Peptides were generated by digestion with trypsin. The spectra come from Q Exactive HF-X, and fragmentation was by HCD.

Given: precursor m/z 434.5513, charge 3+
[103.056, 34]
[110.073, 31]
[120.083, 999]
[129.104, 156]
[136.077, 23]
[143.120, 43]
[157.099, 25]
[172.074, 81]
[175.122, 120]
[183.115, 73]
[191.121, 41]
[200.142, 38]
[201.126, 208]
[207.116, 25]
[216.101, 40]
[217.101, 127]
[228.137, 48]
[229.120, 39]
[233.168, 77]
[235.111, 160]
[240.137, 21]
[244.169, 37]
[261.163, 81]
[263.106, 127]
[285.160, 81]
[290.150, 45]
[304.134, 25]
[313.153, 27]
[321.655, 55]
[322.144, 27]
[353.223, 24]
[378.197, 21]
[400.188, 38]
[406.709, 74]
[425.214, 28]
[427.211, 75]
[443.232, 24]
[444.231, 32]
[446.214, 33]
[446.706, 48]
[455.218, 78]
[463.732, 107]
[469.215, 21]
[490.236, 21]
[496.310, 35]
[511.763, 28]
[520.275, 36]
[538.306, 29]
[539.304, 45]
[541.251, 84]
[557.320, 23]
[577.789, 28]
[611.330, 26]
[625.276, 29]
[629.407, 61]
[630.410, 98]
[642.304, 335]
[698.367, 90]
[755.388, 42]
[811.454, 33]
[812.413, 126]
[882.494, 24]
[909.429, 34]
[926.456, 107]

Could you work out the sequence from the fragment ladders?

The 3+ precursor at m/z 434.5513 corresponds to a neutral mass of 1300.632 Da.

y ladder, read from the C-terminal end, beginning with water plus a proton (19.018):
y1 175.122: +156.104 = R
y2 290.150: +115.028 = D
y3 427.211: +137.061 = H
y4 541.251: +114.040 = N
y5 642.304: +101.053 = T
y6 755.388: +113.084 = L/I
y7 812.413: +57.025 = G
y8 926.456: +114.043 = N
MH+ minus the last y ion: 375.18 = a gap, not read here

b ions: N-terminus first, starting mass one proton (1.007):
b2 263.106: +262.099 = possibly D + F, or M + M
b4 490.236: +227.130 = possibly A + R, or L/I + N, or Q + V

The complement of y 926.456 lies 113.08 from b 263.106: L/I

That gives [262.099]LNGLTNHDR; these steps do not settle the rest. L stands for leucine or isoleucine, which have the same mass.

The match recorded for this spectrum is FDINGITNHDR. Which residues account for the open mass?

262.099 Da is FD, whose residues add up to 262.095.
Peptide mass: 1300.616 Da (calculated).

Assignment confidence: secure
Fragment ions: 110.073 -> imm. H | 120.083 -> imm. F | 172.074 -> int. NG | 175.122 -> y1 | 200.142 -> int. IN-CO | 201.126 -> int. DI-CO | 216.101 -> int. TN | 228.137 -> int. IN | 229.120 -> int. DI | 235.111 -> a2 | 263.106 -> b2 | 285.160 -> int. ING | 290.150 -> y2 | 321.655 -> y5++ | 378.197 -> y6++ | 400.188 -> int. DING | 406.709 -> y7++ | 427.211 -> y3 | 455.218 -> y8-NH3++ | 463.732 -> y8++ | 490.236 -> b4 | 511.763 -> y9-NH3++ | 520.275 -> y9++ | 541.251 -> y4 | 577.789 -> y10++ | 625.276 -> y5-NH3 | 642.304 -> y5 | 755.388 -> y6 | 812.413 -> y7 | 909.429 -> y8-NH3 | 926.456 -> y8